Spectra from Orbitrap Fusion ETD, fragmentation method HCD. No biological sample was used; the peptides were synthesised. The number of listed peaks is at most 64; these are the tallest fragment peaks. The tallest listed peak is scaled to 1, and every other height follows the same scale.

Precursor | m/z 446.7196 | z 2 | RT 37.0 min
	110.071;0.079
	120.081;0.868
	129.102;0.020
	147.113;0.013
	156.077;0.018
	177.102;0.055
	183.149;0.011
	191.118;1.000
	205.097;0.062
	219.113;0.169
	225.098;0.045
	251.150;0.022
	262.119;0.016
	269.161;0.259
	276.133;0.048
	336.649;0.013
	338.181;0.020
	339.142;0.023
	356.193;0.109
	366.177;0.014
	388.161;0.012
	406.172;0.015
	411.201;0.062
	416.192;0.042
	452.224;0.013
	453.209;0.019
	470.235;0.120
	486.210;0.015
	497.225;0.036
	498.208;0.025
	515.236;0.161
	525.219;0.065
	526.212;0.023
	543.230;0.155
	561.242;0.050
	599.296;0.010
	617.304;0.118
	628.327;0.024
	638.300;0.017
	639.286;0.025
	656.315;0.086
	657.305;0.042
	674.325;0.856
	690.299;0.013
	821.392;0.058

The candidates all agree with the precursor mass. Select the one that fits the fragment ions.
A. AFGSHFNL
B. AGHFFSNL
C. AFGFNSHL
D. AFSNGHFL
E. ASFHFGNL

AFGFNSHL, candidate C. Matched b and y ions: 6 for A, 2 for B, 9 for C, 4 for D and 2 for E.

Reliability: high
Marked peaks:
a2+	191.118
imm F	120.081
y6+	674.325
y2+	269.161
b2+	219.113
y4+	470.235
y5+	617.304
y3+	356.193
y6-H2O+	656.315
imm H	110.071
int FG	205.097
y7++	411.201
y7+	821.392
int FG-CO	177.102
b3+	276.133
int SH	225.098
y6-NH3+	657.305
int NSH	339.142
y2-H2O+	251.150
y3-H2O+	338.181
y4-NH3+	453.209
int FN	262.119
int GFNS	406.172
int FNSH	486.210
y4-H2O+	452.224
y5-H2O+	599.296